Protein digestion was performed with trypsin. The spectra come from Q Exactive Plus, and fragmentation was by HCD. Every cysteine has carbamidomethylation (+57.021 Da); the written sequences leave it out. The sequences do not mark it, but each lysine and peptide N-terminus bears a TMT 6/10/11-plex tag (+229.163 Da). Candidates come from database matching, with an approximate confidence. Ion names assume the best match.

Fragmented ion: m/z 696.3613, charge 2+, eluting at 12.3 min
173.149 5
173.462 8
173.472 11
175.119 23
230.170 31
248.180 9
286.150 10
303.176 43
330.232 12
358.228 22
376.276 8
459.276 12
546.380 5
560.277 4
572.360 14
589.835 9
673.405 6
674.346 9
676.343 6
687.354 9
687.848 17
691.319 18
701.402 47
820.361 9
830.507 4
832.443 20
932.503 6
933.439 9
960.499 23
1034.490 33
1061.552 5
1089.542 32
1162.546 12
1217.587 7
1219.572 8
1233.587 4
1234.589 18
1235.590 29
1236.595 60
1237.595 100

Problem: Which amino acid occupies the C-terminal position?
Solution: Arginine [R].

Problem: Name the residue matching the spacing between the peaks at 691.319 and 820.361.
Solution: With a residue mass of 129.043, glutamate (E) matches the gap of 129.042.

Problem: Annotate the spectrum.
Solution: 175.119 (y1), 303.176 (y2), 560.277 (y4), 691.319 (y5), 820.361 (y6), 933.439 (y7), 1034.490 (y8), 358.228 (b1), 459.276 (b2), 572.360 (b3), 701.402 (b4), 832.443 (b5), 960.499 (b6), 1089.542 (b7), 286.150 (y2-NH3), 330.232 (a1), 673.405 (a4), 932.503 (a6), 1061.552 (a7), 687.354 (precursor-H2O(2+)), 687.848 (precursor-NH3(2+)), 230.170 (tag ion)

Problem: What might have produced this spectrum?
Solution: QTLEMQEQR, near certain

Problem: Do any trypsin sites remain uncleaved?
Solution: Zero.